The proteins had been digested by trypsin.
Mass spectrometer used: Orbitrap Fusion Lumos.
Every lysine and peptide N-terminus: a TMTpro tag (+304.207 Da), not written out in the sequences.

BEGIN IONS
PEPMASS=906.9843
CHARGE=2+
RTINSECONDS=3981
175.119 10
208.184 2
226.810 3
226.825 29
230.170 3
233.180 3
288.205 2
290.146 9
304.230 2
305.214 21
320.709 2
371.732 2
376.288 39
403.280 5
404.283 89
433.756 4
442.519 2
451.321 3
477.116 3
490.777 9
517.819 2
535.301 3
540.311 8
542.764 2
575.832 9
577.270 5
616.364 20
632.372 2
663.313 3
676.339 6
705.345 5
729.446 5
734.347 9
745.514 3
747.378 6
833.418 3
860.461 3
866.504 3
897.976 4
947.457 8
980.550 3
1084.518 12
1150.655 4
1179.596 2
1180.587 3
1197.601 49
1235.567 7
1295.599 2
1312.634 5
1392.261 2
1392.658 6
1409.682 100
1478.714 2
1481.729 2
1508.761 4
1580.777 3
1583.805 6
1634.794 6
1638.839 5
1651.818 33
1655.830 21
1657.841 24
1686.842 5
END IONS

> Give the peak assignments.
175.119 y1 +R, 290.146 y2 +D, 663.313 y5 +LME, 734.347 y6 +A, 833.418 y7 +V, 947.457 y8 +N, 1084.518 y9 +H, 542.764 y9++, 1197.601 y10 +I, 1312.634 y11 +D, 1409.682 y12 +P, 705.345 y12++, 404.283 b1 +V, 616.364 b3 +PD, 729.446 b4 +I, 866.504 b5 +H, 980.550 b6 +N, 490.777 b6++, 540.311 b7++ +V, 1150.655 b8 +A, 575.832 b8++, 632.372 b9++ +L, 1638.839 b12 +MED, 1179.596 y10-H2O, 1180.587 y10-NH3, 1295.599 y11-NH3, 1392.658 y12-NH3, 376.288 a1, 897.976 parent-H2O++, 577.270 internal PDIHN, 676.339 internal PDIHNV, 305.214 cleaved tag

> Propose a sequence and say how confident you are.
VPDIHNVALMEDR
Certainty: 99%
Other candidates: none

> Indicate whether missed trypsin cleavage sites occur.
No missed cleavages.